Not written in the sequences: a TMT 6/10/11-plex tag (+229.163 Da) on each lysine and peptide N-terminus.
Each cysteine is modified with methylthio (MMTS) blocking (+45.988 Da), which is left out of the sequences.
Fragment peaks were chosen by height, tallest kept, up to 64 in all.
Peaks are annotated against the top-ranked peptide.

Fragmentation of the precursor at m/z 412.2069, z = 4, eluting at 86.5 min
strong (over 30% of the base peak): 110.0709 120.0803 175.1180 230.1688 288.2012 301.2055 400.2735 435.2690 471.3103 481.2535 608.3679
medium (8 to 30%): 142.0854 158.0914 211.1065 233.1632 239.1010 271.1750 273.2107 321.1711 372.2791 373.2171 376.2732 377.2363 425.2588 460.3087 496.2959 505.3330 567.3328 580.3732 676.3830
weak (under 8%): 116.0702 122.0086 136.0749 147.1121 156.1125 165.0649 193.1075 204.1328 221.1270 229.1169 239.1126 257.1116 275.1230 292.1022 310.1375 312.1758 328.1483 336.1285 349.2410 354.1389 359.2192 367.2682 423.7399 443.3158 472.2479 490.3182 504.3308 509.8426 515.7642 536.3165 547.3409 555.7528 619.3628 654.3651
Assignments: 175.1180 y1 +R; 288.2012 y2 +I; 435.2690 y3 +F; 536.3165 y4 +T; 301.2055 b1 +A; 400.2735 b2 +V; 471.3103 b3 +A; 608.3679 b4 +H; 373.2171 b5²⁺ +H; 423.7399 b6²⁺ +T; 481.2535 b7²⁺ +D; 321.1711 b7³⁺; 555.7528 b8²⁺ +C; 158.0914 y1-NH3; 271.1750 y2-NH3; 472.2479 b7-H2O²⁺; 273.2107 a1; 372.2791 a2; 443.3158 a3; 580.3732 a4; 239.1126 internal HT; 275.1230 internal HH; 336.1285 internal HTD-H2O; 354.1389 internal HTD; 110.0709 imm(H); 120.0803 imm(F); 230.1688 whole tag
Peptide: AVAHHTDCTFIR, 0.99
PTMs: only the fixed ones
Calculated monoisotopic mass: 1644.8068 Da
Bonds covered: 11 of 11
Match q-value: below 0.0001
Precursor neutral mass: 1644.798 Da

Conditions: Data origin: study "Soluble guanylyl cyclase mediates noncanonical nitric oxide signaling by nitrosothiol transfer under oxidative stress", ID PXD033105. Organisms in this study: Mus musculus and Rattus norvegicus. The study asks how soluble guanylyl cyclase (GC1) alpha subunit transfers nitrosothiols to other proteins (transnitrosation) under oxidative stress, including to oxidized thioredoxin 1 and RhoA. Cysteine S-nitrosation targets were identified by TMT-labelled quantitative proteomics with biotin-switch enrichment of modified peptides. Digestion protease: trypsin. Instrument | Q Exactive HF.